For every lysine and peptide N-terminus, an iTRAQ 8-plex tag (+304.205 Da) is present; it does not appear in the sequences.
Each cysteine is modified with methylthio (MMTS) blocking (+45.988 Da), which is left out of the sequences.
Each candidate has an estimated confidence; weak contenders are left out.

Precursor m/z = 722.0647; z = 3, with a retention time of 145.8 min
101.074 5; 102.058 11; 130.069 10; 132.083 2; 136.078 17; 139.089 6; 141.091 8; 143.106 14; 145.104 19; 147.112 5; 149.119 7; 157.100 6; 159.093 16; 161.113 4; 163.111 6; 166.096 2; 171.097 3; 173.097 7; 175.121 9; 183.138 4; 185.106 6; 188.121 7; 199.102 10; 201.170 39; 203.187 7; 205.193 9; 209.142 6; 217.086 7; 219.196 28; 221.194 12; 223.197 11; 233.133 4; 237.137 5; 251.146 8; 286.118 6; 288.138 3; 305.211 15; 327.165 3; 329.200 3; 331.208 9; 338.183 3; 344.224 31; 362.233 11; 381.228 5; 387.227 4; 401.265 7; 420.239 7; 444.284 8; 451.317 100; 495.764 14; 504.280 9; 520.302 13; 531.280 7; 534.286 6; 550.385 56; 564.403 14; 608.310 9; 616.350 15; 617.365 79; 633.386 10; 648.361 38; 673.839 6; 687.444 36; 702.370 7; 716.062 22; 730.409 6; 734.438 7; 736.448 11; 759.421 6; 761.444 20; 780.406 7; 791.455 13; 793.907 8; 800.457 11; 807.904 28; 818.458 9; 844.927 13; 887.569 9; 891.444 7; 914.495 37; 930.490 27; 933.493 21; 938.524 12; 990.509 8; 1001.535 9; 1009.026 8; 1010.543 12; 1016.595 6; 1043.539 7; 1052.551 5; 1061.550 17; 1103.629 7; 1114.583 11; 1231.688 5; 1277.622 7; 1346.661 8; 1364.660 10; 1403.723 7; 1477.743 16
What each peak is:
- 305.21: tag ion
- 338.18: internal SLH
- 344.22: y3^2+
- 362.23: b1
- 444.28: y5^2+
- 451.32: y1
- 520.30: b3
- 550.39: y2
- 616.35: y9^2+
- 648.36: b4
- 687.44: y3
- 702.37: y11^2+
- 716.06: parent-H2O^3+
- 761.44: b5
- 800.46: b6-H2O
- 807.90: b14^2+
- 818.46: b6
- 887.57: y5
- 933.49: b7
- 990.51: b8
- 1016.60: y6
- 1043.54: b9-H2O
- 1061.55: b9
- 1103.63: y7
- 1231.69: y9
- 1277.62: b11
- 1364.66: b12
- 1477.74: b13
Proposed sequence: GSAQLGDGASESLHVK
ID confidence: confident, 99%
PTMs: only the fixed ones; Error: -1.0 ppm; Intensity explained: 42%; Backbone bonds with an ion: 14 of 15; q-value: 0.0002; Order not fixed by the main ion series: S2-A3

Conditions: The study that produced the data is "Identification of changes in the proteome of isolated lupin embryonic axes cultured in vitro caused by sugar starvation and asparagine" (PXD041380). Species in the dataset: Lupinus albus and Lupinus mutabilis. Experimental condition: material: embryonic axes; time: 96 h in vitro culture; medium: Heller medium. The proteins were cleaved with trypsin. Measured on Q Exactive.